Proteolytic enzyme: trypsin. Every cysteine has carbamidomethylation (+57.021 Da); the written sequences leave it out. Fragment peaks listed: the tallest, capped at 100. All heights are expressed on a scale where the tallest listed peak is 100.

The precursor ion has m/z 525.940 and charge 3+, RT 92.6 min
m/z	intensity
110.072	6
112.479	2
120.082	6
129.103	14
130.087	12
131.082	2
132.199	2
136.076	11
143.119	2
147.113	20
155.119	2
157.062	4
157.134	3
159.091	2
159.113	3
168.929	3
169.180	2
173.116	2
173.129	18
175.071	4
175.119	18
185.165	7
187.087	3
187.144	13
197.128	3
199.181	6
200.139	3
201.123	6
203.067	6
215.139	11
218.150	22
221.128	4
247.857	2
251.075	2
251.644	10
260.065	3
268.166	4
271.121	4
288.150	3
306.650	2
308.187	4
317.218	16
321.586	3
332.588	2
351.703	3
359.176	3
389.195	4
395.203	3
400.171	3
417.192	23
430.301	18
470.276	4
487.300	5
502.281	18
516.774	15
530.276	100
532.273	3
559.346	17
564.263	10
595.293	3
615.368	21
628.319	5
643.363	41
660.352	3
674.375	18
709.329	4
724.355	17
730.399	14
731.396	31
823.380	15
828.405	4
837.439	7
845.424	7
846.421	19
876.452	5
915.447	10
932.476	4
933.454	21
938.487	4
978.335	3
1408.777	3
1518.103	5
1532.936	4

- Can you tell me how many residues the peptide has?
  Length: 14 residues.

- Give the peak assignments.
  y1-H2O at 129.103; y1-NH3 at 130.087; y1 at 147.113; y3++ at 159.113; internal SD-CO at 175.071; y2-H2O at 200.139; y2-NH3 at 201.123; internal SD at 203.067; y2 at 218.150; b2-NH3 at 271.121; b2 at 288.150; y3 at 317.218; a3 at 389.195; b3 at 417.192; y4 at 430.301; a4 at 502.281; b4 at 530.276; y5 at 559.346; a5 at 615.368; b5 at 643.363; y6 at 674.375; b6 at 730.399; y7 at 731.396; b7 at 845.424; y8 at 846.421; y9-H2O at 915.447; y9 at 933.454

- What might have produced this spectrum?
  MREIISDGN(+0.98)ELVAK [secure]

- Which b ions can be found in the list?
  b2, b3, b4, b5, b6 and b7.